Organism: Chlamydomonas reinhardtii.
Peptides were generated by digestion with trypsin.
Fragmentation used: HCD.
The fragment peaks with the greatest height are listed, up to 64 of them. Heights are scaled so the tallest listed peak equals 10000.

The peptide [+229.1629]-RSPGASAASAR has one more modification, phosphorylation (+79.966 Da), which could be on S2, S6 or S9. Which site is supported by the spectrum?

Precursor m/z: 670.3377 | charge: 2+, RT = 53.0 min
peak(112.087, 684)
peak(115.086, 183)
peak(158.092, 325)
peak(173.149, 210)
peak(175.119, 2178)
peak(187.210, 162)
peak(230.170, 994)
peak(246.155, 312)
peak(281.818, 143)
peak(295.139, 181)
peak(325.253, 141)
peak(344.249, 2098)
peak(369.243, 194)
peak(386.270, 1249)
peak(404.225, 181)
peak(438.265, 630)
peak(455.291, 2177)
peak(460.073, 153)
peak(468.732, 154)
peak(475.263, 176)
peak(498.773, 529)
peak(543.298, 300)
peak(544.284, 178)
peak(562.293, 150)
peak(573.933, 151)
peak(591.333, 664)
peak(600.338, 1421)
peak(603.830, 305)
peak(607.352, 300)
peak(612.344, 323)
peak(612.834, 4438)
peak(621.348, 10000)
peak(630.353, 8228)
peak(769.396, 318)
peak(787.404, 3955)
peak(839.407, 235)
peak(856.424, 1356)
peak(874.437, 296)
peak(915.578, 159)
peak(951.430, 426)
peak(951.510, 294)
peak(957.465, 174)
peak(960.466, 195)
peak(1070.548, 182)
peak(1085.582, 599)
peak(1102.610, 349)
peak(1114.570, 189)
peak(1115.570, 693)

The site of modification is S2; the peptide is [+229.1629]-RS[+79.9663]PGASAASAR. For y6 at 562.293 and y9 at 787.404, S2 gives a match and placement on S6 gives none. y4 at 404.225, y5 at 475.263 and y9 at 787.404: consistent with S2, not with S9.

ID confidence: 0.99
Fragment ions:
- 112.09: imm. R-NH3
- 158.09: y1-NH3
- 175.12: y1
- 230.17: whole tag
- 246.16: y2
- 386.27: b1
- 404.23: y4
- 455.29: b2-H3PO4
- 468.73: b7^2+
- 475.26: y5
- 498.77: b9-H3PO4^2+
- 544.28: y6-H2O
- 562.29: y6
- 621.35: precursor-H3PO4^2+
- 769.40: y9-H2O
- 787.40: y9
- 856.42: y10-H3PO4